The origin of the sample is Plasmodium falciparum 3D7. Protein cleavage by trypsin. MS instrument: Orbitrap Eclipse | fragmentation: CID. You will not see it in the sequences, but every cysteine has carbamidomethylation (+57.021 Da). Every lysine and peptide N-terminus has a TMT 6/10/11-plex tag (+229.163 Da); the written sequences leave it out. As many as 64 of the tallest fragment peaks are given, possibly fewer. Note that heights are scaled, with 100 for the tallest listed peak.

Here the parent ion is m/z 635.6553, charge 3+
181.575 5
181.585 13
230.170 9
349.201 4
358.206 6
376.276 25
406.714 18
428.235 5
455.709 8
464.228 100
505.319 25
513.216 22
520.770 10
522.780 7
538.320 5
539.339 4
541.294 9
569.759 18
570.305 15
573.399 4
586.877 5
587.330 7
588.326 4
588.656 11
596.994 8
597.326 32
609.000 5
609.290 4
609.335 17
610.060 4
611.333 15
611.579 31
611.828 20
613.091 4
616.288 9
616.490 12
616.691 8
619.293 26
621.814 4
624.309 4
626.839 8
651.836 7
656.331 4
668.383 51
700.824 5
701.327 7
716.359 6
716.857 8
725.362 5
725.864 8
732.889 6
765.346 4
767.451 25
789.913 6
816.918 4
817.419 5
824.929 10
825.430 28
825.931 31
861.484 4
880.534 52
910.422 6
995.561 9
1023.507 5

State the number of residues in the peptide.
Length: 11 residues.

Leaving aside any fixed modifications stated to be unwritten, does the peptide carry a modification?
Yes. What should be reported: phosphorylation on T3.

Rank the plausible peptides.
NNT(ph)RDDIVYEK
Estimated probability: 0.99

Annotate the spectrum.
cleaved tag: 230.170
b4-H3PO4++: 349.201
y1: 376.276
b5-H3PO4++: 406.714
b6-H3PO4++: 464.228
y2: 505.319
b6++: 513.216
b7-H3PO4++: 520.770
b3-H3PO4: 541.294
b7++: 569.759
b8-H3PO4++: 570.305
b8++: 619.293
b9-H3PO4++: 651.836
y3: 668.383
b9++: 700.824
b9++ iso1: 701.327
b10-H3PO4++: 716.359
b10-H3PO4++ iso1: 716.857
b10++: 765.346
y4: 767.451
y5: 880.534
y6: 995.561

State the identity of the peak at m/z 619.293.
At m/z 619.293 the ion is b8++, which denotes the first 8 residues (NNTRDDIV), charge 2+.

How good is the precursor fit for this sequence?
Theory gives m/z 635.6555; the error is then -0.3 ppm.